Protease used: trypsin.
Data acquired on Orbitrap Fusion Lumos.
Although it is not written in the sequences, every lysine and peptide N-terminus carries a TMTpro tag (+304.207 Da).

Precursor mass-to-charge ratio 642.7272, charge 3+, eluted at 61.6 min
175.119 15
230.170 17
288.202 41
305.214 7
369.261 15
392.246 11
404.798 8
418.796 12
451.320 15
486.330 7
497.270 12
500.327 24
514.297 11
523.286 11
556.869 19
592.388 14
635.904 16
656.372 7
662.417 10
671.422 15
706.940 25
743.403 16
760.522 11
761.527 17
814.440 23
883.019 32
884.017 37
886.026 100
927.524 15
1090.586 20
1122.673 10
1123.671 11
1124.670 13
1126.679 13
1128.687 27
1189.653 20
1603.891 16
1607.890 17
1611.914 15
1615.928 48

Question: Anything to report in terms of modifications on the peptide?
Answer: Modifications to report: none.

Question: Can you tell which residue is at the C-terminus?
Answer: Arginine, written R.

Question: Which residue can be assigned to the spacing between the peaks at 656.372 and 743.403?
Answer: The difference is 87.031, which corresponds to serine (S), residue mass 87.032.

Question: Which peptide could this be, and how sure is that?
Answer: KVYLASAAPEIR
Conf.: near certain

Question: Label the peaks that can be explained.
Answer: y_1 175.119, y_2 288.202, intact tag 305.214, b_1++ 369.261, b_2++ 418.796, y_4-NH3 497.270, b_3++ 500.327, y_4 514.297, b_4++ 556.869, b_5++ 592.388, b_6++ 635.904, y_6 656.372, b_7-H2O++ 662.417, b_7++ 671.422, b_8++ 706.940, y_7 743.403, y_8 814.440, y_9 927.524, y_10 1090.586, y_11 1189.653

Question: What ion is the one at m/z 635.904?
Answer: m/z 635.904 is labelled b_6++, which refers to the first 6 residues (KVYLAS), charge 2+.

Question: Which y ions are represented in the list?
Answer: y1, y2, y4, y6, y7, y8, y9, y10 and y11.